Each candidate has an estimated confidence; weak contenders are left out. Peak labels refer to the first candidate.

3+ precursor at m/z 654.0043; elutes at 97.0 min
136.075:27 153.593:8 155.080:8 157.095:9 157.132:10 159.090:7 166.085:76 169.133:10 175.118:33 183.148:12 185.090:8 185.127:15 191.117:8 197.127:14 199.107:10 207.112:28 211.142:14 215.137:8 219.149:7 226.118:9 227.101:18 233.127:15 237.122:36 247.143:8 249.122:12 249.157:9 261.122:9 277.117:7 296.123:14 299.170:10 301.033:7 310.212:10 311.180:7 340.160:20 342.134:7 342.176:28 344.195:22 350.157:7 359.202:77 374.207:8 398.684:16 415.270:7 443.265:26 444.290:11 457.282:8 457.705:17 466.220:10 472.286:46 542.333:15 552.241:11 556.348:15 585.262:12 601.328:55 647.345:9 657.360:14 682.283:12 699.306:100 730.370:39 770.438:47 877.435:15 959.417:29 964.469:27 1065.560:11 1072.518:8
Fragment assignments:
175.118	y1
183.148	a2
211.142	b2
310.212	b3
342.176	y3-NH3
344.195	internal PVF
359.202	y3
443.265	internal PVFV
457.282	b4
472.286	y4
542.333	internal PVFVV
556.348	b5
601.328	y5
657.360	internal PVFVVD
730.370	y6
770.438	b7
877.435	y7
964.469	y8
1065.560	b10-H2O
Putative peptide: IPVFVVDPESFEEIPSR
Assignment confidence: confident, 99%
Modified residues: none | Calculated monoisotopic mass: 1958.9989 Da | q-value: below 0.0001 | Precursor neutral mass: 1958.991 Da | Order not fixed by the main ion series: I1-P2, V6-D7, P8-E9, P15-S16

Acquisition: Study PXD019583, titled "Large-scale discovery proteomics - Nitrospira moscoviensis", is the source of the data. Sampled organism(s): Nitrospira moscoviensis. The sample: run type: fraction series; strain: M-1; genome: NZ_CP011801.1; material: cells; medium: NOB mineral salts medium with nitrite; setting: membrane bioreactor, steady state; extract: soluble protein fraction, high pH reversed-phase fractionated; fraction: high pH fraction 6. Protease: trypsin. The mass spectrometer was Q Exactive.